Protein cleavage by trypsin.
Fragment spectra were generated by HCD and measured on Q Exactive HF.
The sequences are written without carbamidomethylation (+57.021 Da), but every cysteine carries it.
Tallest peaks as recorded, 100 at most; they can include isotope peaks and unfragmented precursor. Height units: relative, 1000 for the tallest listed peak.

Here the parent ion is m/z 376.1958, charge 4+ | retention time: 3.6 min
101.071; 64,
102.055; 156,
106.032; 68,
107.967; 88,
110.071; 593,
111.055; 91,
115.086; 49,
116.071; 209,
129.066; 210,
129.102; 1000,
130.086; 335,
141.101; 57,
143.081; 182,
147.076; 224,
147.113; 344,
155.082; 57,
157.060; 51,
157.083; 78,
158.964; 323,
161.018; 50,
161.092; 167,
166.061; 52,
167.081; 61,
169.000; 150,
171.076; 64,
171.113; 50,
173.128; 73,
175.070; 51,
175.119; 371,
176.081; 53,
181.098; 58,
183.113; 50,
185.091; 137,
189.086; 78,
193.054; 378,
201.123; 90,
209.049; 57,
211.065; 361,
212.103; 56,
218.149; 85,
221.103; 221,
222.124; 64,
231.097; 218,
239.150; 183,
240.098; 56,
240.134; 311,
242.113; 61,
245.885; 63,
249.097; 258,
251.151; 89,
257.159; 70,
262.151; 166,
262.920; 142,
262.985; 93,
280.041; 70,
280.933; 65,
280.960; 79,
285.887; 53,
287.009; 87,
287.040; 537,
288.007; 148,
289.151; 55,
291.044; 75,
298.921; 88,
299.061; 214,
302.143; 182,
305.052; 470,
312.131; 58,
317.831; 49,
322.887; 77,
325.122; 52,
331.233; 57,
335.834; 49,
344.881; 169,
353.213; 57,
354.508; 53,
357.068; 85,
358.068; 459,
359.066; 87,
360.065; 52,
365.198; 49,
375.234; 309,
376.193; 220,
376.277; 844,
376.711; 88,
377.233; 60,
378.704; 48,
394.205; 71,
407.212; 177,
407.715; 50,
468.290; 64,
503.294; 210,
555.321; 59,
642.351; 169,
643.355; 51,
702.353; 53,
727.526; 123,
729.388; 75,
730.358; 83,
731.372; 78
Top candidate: KQPGSSTSSSSHLAK
Estimated probability: 0.99
Other candidates: -
PTMs: none; Elemental formula: C61H104N20O24; Precursor mass error: +0.6 ppm; Cleavages seen: 8 of 14; Neutral mass: 1500.754 Da; Order taken from the database: K1-Q2, P3-S8
Explained peaks: 129.10 y1-H2O, 110.07 Imm-H, 147.11 y1, 130.09 y1-NH3, 240.13 b2-NH3, 376.19 parent++++, 239.15 b2-H2O, 642.35 y6, 201.12 y2-NH3, 218.15 y2, 729.39 y7, 394.21 b4-NH3, 257.16 b2, 468.29 y4, 101.07 Imm-Q, 555.32 y5, 331.23 y3, 643.36 y6 isotope, 365.20 y7++